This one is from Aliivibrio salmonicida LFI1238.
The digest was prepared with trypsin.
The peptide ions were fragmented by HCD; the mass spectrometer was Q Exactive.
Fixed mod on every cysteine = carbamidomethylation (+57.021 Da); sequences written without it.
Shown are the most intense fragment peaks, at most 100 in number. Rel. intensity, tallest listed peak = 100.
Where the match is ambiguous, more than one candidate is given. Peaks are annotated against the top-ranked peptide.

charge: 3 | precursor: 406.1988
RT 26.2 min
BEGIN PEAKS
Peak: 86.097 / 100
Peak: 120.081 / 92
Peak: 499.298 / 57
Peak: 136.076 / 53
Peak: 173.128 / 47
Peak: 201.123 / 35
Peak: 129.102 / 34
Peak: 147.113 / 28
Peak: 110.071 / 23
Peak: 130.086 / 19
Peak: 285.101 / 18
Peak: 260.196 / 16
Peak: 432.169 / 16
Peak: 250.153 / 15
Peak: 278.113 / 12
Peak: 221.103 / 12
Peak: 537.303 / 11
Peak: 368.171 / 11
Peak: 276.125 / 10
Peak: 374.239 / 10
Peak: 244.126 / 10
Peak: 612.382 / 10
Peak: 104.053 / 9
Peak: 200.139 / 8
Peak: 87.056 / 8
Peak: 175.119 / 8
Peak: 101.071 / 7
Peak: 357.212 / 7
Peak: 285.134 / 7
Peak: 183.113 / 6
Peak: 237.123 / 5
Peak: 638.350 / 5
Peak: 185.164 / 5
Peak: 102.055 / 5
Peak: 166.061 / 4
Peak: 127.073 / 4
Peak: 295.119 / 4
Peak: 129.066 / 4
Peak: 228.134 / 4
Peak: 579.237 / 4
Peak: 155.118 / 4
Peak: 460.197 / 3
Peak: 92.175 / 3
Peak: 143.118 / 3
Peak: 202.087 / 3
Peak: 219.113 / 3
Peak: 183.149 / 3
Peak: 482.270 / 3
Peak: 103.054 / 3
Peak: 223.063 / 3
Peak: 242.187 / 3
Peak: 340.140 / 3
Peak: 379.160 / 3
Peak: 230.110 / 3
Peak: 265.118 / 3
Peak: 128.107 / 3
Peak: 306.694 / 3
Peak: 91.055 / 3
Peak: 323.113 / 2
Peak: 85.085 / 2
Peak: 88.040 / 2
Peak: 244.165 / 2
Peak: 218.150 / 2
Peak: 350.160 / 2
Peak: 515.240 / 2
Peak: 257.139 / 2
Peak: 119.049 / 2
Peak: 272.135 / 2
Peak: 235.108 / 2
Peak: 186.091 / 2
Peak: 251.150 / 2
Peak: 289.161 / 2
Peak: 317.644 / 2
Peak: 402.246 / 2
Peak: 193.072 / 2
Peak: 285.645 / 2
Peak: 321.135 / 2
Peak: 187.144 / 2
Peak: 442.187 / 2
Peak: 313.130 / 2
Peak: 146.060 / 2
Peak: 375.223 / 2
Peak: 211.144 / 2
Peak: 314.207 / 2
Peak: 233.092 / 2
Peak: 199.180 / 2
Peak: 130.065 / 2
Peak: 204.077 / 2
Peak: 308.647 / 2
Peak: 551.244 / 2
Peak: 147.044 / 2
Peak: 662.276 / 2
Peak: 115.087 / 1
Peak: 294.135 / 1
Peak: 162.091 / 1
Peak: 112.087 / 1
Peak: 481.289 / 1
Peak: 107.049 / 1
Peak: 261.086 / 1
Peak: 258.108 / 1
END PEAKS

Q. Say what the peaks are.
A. 147.113 is y(1) +K, 260.196 is y(2) +L, 374.239 is y(3) +N, 537.303 is y(4) +Y, 638.350 is y(5) +T, 285.101 is b(2) +M[Oxidation]H, 432.169 is b(3) +F, 579.237 is b(4) +F, 129.102 is y(1)-H2O, 130.086 is y(1)-NH3, 242.187 is y(2)-H2O, 357.212 is y(3)-NH3, 221.103 is b(2)-CH4SO, 368.171 is b(3)-CH4SO, 515.240 is b(4)-CH4SO, 662.276 is b(5)-H2O, 551.244 is a(4), 200.139 is internal NL-CO, 228.134 is internal NL, 237.123 is internal TY-CO, 257.139 is internal HF-CO, 265.118 is internal TY, 278.113 is internal YN, 285.134 is internal HF, 379.160 is internal TYN, 86.097 is L/I immonium, 87.056 is N immonium, 104.053 is M immonium, 110.071 is H immonium, 120.081 is F immonium, 136.076 is Y immonium

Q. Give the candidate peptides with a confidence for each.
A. M[Oxidation]HFFTYNLK
How sure: almost certain
Looks chimeric with: SLIPLNR/2 at m/z 406.75, with 175.119 is y(1), 201.123 is b(2), 289.161 is y(2), 314.207 is b(3), 402.246 is y(3), 499.298 is y(4), 612.382 is y(5)